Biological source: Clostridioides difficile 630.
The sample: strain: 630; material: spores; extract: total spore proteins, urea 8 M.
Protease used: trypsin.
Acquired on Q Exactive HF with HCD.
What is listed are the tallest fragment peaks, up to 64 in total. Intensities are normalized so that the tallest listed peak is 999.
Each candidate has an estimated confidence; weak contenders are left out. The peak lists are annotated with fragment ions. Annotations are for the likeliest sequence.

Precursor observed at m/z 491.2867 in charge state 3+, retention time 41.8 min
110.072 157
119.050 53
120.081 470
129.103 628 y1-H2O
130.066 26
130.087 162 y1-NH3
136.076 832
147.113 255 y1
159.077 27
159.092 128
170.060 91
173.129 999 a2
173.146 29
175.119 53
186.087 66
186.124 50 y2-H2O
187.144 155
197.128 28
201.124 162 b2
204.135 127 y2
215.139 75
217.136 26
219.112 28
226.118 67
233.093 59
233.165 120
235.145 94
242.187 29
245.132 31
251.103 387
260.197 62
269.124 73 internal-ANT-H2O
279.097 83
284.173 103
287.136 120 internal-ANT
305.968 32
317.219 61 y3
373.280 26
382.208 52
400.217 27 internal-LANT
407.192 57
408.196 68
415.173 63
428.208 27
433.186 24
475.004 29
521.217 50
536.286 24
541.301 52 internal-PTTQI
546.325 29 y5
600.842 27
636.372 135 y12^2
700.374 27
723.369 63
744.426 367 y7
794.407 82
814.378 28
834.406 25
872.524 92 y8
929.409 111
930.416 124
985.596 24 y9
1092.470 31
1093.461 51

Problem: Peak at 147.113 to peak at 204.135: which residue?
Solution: The step is 57.022; glycine (G) has residue mass 57.021 and matches it.

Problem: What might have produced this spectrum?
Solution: SLANTLKPTTQIGK (confident)

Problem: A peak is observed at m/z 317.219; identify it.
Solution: m/z 317.219: y3, the last 3 residues (IGK), charge 1+.

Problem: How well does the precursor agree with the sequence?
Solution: Calculated m/z 491.2875 implies an error of -1.6 ppm.